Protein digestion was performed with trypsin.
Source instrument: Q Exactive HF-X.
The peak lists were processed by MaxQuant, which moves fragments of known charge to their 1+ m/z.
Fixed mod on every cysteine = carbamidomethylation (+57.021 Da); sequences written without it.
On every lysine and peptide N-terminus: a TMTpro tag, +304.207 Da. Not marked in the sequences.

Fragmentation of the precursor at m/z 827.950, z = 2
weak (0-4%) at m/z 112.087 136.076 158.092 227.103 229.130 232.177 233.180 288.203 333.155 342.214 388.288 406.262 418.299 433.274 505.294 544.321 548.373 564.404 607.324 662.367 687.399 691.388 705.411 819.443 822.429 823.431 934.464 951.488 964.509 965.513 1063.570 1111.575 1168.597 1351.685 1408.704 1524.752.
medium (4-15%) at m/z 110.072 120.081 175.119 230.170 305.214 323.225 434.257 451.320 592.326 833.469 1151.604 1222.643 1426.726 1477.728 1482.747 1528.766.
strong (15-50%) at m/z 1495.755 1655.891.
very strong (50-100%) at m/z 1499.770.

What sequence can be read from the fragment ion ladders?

The precursor has m/z 827.950 and charge 2+, which gives a neutral mass of 1653.885 Da.

The y-ion series, read from the C-terminus, with a start of 19.018 (water plus a proton):
y1 175.119: +156.101 = R
y 544.321: +369.202 = an open gap
y 691.388: +147.067 = F
y 822.429: +131.041 = M
y 1063.570: +241.141 = possibly L/I + Q (order not shown)
MH+ exceeds the last y ion by 591.32, corresponding to possibly T + W, after taking off the terminal +304.21 (order not shown)

b series from the N-terminal end, starting value H+ (1.007):
b1 434.257: +433.250 = E with the terminal +304.21
b2 505.294: +71.037 = A
b3 592.326: +87.032 = S
b4 705.411: +113.085 = L/I
b5 833.469: +128.058 = Q
b6 964.509: +131.040 = M
b7 1111.575: +147.066 = F
b8 1168.597: +57.022 = G

Between the cleavages of b 1168.597 and y 175.119, by the precursor mass: 312.18 = maybe R + R

Sequence with mass gaps: EASLQMFG[312.18]R. Read L as L or I.

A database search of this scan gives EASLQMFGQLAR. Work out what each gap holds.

QLA weighs 312.180, for the gap of 312.18.
Whole peptide: calculated 1653.883 Da, measured 1653.885.

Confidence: firm, 99%
Assignments: y1 = 175.12, y5 = 544.32, y6 = 691.39, y7 = 822.43, y9 = 1063.57, b1 = 434.26, b2 = 505.29, b3 = 592.33, b4 = 705.41, b5 = 833.47, b6 = 964.51, b7 = 1111.58, b8 = 1168.60, y1-NH3 = 158.09, y2-NH3 = 229.13, y3-NH3 = 342.21, b4-H2O = 687.40, a1 = 406.26, precursor-NH3^2 = 819.44, immonium R-NH3 = 112.09, immonium F = 120.08, cleaved tag = 305.21